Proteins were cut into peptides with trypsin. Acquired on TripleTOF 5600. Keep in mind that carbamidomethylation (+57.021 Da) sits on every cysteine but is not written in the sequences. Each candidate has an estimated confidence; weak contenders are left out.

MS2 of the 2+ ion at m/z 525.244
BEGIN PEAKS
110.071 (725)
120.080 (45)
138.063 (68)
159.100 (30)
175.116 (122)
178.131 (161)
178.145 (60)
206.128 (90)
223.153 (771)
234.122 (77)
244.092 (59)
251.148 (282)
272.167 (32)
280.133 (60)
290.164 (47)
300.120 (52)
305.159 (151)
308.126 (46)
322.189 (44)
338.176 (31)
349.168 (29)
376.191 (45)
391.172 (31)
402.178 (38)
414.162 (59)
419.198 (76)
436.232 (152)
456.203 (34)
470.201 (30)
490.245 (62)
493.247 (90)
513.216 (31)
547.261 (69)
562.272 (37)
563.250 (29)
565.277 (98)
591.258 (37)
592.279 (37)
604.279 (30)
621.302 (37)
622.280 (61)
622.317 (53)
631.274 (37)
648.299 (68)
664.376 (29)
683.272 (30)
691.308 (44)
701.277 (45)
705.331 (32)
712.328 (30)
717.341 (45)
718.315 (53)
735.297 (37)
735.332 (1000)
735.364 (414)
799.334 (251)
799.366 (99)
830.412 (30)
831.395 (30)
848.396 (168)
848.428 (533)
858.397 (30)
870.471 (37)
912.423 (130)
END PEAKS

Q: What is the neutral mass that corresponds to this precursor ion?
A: 1048.473 Da, calculated as (m/z − 1.00728) × 2.

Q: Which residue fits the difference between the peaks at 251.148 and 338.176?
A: That is a gap of 87.028, so it matches serine (S) (residue mass 87.032).

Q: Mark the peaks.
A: y1 = 175.116; y2 = 322.189; y3 = 436.232; y4 = 565.277; y6 = 799.334; y7 = 912.423; b2 = 251.148; b3 = 338.176; y2-17 = 305.159; y3-17 = 419.198; y4-18 = 547.261; y6-18(2+) = 391.172; a2 = 223.153; p-64(2+) = 493.247; int EN = 244.092; immonium H = 110.071; immonium F = 120.080

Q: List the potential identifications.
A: HISM[Oxidation]ENFR (prob. 0.99)

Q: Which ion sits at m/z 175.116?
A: m/z 175.116 is assigned as y1, that is, the last residue (R), charge 1+.

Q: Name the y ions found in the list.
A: y1, y2, y3, y4, y6 and y7.

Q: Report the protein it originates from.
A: Clusterin-associated protein 1 (Cluap1, Q8R3P7), residues 21 to 28 (shared; other genes: 1).